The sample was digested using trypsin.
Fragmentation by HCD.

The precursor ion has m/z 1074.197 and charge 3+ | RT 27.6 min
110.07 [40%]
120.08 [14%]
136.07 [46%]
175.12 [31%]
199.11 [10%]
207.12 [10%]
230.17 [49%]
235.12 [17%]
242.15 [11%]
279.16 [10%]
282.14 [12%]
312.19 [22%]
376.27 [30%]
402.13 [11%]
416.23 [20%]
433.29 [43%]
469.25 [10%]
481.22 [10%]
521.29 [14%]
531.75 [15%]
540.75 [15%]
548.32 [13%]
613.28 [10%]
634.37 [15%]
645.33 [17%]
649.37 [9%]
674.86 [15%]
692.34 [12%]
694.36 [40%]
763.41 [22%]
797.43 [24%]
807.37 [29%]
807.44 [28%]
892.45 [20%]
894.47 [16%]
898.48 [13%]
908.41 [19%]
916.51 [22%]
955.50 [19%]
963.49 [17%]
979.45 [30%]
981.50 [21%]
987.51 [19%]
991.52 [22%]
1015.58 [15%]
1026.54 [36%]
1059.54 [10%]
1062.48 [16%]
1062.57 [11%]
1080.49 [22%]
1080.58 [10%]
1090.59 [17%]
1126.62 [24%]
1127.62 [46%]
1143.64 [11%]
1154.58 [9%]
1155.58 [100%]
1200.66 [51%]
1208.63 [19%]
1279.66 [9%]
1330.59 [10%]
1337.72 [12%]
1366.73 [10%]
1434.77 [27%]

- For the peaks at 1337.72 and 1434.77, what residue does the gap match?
  The residue mass of proline (P) is 97.05, which matches the gap of 97.05.

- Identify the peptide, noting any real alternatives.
  [+229.1629]-ADFEDTATYSAVATNPHGQVSTNAAVVVR [99%]

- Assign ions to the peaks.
  1200.66: y12
230.17: intact tag
136.07: Imm-Y
110.07: Imm-H
175.12: y1
979.45: b7
807.37: b5
1434.77: y14
1126.62: y11-NH3
916.51: y9
1080.49: b8
416.23: b2
908.41: b6
1015.58: y10
120.08: Imm-F
1337.72: y13
692.34: b4
1143.64: y11
242.15: int(AVA)
1330.59: b10
Looks chimeric with: [+229.1629]-STFEISSVQASDEGNYSVVVENTDGK[+229.1629] (3+, m/z 1074.20): y1 376.27, y2 433.29, y3 548.32, y4 649.37, b4 694.36, y5 763.41, b5 807.44, y6 892.45, b6 894.47, b7 981.50, y7 991.52, y8 1090.59, b9 1208.63, b10 1279.66